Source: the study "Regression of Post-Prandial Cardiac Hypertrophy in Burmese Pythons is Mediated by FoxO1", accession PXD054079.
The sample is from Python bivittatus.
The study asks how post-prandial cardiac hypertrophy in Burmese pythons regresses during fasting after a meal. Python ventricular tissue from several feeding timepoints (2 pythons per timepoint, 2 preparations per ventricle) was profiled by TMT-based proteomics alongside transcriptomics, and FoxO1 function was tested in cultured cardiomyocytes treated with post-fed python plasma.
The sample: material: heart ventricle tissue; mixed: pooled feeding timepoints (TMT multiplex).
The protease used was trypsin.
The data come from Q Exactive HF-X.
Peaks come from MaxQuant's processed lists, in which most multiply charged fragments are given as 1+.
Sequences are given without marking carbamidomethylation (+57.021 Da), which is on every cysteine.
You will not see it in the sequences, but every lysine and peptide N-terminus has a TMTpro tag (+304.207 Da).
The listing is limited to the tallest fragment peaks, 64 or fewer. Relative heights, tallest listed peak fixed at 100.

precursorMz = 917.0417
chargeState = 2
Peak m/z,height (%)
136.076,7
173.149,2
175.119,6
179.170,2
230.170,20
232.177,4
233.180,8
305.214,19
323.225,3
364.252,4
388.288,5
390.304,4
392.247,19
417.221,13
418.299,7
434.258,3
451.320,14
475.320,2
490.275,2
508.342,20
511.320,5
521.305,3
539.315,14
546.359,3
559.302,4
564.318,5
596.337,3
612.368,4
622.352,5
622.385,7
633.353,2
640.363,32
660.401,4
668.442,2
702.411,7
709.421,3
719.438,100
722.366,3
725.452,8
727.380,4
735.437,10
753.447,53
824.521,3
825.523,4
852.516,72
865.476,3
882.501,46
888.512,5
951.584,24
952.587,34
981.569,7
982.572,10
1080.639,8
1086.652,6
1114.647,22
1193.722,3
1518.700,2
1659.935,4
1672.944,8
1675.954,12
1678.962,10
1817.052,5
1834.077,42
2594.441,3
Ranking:
  SFTLVVYPNGK | almost certain, 99%
PTMs: only the fixed ones; Chemical formula: C74[13C]14H139N15[15N]4O22; Calculated monoisotopic mass: 1832.0693 Da; Mass error: -0.3 ppm; Intensity explained: 68%; Observed mass: 1832.069 Da; Residues the ladder does not order: none
Peak assignments: 451.320 = y1, 508.342 = y2, 622.385 = y3, 719.438 = y4, 882.501 = y5, 981.569 = y6, 1080.639 = y7, 1193.722 = y8, 392.247 = b1, 539.315 = b2, 640.363 = b3, 753.447 = b4, 852.516 = b5, 951.584 = b6, 1114.647 = b7, 702.411 = y4-NH3, 865.476 = y5-NH3, 521.305 = b2-H2O, 622.352 = b3-H2O, 735.437 = b4-H2O, 364.252 = a1, 511.320 = a2, 612.368 = a3, 725.452 = a4, 824.521 = a5, 1086.652 = a7, 136.076 = immonium Y, 305.214 = cleaved tag